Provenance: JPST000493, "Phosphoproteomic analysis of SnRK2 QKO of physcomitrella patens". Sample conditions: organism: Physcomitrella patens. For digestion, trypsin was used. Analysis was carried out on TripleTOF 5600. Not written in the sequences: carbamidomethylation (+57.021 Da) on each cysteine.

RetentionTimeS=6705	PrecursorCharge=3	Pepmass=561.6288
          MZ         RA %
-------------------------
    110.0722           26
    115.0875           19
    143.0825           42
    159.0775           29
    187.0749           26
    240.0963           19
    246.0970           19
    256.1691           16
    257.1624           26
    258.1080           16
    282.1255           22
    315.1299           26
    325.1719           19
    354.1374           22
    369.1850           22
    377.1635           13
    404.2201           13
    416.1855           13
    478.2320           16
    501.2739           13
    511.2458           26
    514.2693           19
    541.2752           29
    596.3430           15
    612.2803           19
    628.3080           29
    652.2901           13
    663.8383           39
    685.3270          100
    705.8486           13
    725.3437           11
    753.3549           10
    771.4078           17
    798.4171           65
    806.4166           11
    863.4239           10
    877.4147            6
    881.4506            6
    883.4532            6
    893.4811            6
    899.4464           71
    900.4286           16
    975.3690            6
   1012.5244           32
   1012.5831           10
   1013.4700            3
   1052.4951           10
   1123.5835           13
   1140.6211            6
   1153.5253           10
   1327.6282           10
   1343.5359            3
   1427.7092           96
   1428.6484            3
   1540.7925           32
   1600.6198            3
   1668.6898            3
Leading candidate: AAITGEQLTIGSHEQK
Match confidence: 0.99
Modifications: none | Elemental formula: C71H119N21O26 | Calculated mass: 1681.8635 Da | Precursor error: +0.6 ppm | Share of listed intensity explained: 65% | Cleavages seen: 12 of 15 | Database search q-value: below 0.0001 | Order taken from the database: G5-E6, E14-K16
Annotation:
y3 404.22
y4 541.28
y5 628.31
y6 685.33
y7 798.42
y8 899.45
y9 1012.52
y10 1140.62
y12^2+ 663.84
y13 1427.71
y14 1540.79
y14^3+ 514.27
y15^2+ 806.42
b2 143.08
b3 256.17
y2-H2O 257.16
y8-H2O 881.45
y10-NH3 1123.58
y13-NH3^2+ 705.85
a2 115.09
internal TG 159.08
internal EQ 258.11
internal GEQ 315.13
imm(H) 110.07